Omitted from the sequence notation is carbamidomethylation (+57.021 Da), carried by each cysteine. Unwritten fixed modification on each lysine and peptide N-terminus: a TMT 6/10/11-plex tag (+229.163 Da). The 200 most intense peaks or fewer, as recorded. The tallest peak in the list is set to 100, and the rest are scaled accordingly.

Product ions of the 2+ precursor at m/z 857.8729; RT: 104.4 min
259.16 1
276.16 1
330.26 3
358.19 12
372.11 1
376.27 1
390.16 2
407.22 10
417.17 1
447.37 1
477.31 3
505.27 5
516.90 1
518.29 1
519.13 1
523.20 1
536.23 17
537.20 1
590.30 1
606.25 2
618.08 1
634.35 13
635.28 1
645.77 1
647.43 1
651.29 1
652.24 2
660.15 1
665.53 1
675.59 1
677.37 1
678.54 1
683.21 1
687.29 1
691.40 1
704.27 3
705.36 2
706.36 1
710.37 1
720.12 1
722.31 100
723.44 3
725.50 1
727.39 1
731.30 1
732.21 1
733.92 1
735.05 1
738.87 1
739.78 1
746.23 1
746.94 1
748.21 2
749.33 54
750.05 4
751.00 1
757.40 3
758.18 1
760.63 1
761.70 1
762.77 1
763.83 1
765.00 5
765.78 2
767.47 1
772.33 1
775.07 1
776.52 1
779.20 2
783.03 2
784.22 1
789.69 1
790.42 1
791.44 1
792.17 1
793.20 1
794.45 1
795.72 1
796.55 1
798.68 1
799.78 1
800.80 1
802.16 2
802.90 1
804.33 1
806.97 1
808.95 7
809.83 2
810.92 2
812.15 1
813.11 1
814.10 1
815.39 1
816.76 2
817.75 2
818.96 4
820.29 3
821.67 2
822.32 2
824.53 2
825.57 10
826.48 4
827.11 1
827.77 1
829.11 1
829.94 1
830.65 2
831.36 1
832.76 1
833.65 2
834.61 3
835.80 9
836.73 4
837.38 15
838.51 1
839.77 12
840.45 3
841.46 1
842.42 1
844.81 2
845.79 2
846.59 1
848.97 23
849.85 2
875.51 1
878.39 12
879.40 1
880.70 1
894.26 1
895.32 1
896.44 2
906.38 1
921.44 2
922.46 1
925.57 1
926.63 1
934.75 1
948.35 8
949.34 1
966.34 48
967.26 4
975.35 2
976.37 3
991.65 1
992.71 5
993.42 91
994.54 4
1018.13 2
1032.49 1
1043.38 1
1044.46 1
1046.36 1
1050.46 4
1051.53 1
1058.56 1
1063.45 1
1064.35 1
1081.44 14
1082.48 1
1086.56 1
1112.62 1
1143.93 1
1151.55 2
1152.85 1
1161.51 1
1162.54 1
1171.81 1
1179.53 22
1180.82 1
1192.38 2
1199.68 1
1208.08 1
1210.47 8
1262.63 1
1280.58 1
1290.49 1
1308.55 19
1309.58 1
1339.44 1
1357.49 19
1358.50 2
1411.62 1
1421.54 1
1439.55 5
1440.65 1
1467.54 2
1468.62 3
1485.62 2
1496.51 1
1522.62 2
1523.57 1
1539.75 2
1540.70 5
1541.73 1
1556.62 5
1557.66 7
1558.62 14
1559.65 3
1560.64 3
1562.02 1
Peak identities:
y3+ +MTR: 407.22
y4+ +E: 536.23
y6+ +GE: 722.31
y7+ +D: 837.38
y8+ +E: 966.34
y9+ +D: 1081.44
y10+ +E: 1210.47
y11+ +F: 1357.49
b1+ +Q: 358.19
b2+ +F: 505.27
b3+ +E: 634.35
b4+ +D: 749.33
b5+ +E: 878.39
b6+ +D: 993.42
b7+ +G: 1050.46
b8+ +E: 1179.53
b9+ +E: 1308.55
b10+ +M: 1439.55
b11+ +T: 1540.70
y6-H2O+: 704.27
y7-NH3+: 820.29
y8-H2O+: 948.35
b6-NH3+: 976.37
b11-H2O+: 1522.62
a1+: 330.26
a2+: 477.31
parent-H2O++: 848.97
y4+ iso1: 537.20
b3+ iso1: 635.28
y6+ iso1: 723.44
y7+ iso1: 838.51
b5+ iso1: 879.40
y8-H2O+ iso1: 949.34
y8+ iso1: 967.26
b6+ iso1: 994.54
b7+ iso1: 1051.53
y9+ iso1: 1082.48
b9+ iso1: 1309.58
y11+ iso1: 1358.50
b10+ iso1: 1440.65
b11+ iso1: 1541.73
Possible sequences:
  QFEDEDGEEMTR - 99%
Mods: only the fixed ones; Formula: C67[13C]4H108N17[15N]O29S; Intensity explained: 68%; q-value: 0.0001; From protein: Apoptotic chromatin condensation inducer in the nucleus (Acin1, E9PST5); Organism: Rattus norvegicus; Precursor neutral mass: 1713.731 Da

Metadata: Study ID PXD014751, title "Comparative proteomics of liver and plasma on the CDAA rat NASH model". This one is from Rattus norvegicus. Experimental condition: strain: Han Wistar (RjHan:WI); time: 12 weeks on diet; diet: CDAA and CSAA animals mixed in one TMT plex. Peptides were produced with trypsin as the protease. The instrument was Orbitrap Fusion Lumos, and the fragmentation method was CID. Expect fragment mass errors of up to 0.5 m/z.